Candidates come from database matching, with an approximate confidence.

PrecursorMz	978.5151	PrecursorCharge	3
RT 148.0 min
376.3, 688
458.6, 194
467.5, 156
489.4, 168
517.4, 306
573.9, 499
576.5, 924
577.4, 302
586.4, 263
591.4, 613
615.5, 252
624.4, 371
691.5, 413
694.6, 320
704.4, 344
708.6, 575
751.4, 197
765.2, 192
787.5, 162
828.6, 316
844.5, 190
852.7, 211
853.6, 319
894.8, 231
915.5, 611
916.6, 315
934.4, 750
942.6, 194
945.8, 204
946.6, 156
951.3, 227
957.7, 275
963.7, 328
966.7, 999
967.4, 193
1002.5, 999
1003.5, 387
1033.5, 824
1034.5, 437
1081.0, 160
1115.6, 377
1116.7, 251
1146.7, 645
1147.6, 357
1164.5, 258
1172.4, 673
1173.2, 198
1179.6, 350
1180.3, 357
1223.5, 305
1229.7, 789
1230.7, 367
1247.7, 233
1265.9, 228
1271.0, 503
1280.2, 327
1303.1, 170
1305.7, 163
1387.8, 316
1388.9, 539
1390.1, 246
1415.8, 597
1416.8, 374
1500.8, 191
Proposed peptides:
- (tmt)-DMDLTEVITGTLWNLSSHDSIK(tmt): very strong, 99%
Modifications: a TMT 6/10/11-plex tag on the N-terminus and a TMT 6/10/11-plex tag on K22 | Molecular formula: C123[13C]8H211N29[15N]2O42S | Theoretical neutral mass: 2932.5258 Da | Precursor mass error: -0.8 ppm | Bond coverage: 17 of 21 | Protein: Catenin delta-1 (CTNND1, O60716) | Position in protein: 465-486 | Species: Homo sapiens | Neutral mass: 2932.523 Da | Residues the ladder does not order: D1-D3, T5-E6, G10-T11
Peaks accounted for: 376.3 -> y1, 489.4 -> y2, 576.5 -> y3, 691.5 -> y4, 828.6 -> y5, 915.5 -> y6, 1002.5 -> y7, 1115.6 -> y8, 1229.7 -> y9, 615.5 -> y9++, 1415.8 -> y10, 708.6 -> y10++, 765.2 -> y11++, 894.8 -> y14++, 951.3 -> y15++, 1172.4 -> y19++, 591.4 -> b3, 704.4 -> b4, 934.4 -> b6, 1033.5 -> b7, 1146.7 -> b8, 1247.7 -> b9, 966.7 -> b15++, 1179.6 -> b19++, 1223.5 -> b20++, 694.6 -> b11-H2O++, 1500.8 -> b12-H2O, 957.7 -> b15-H2O++, 577.4 -> y3 M+1, 916.6 -> y6 M+1, 1003.5 -> y7 M+1, 1034.5 -> b7 M+1, 1116.7 -> y8 M+1, 1147.6 -> b8 M+1, 1230.7 -> y9 M+1, 1416.8 -> y10 M+1

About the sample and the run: Taxonomy: Homo sapiens. The digestion used trypsin. How were the spectra acquired? On Orbitrap Fusion, using CID. The fragment scans are low resolution (about ±0.5 m/z).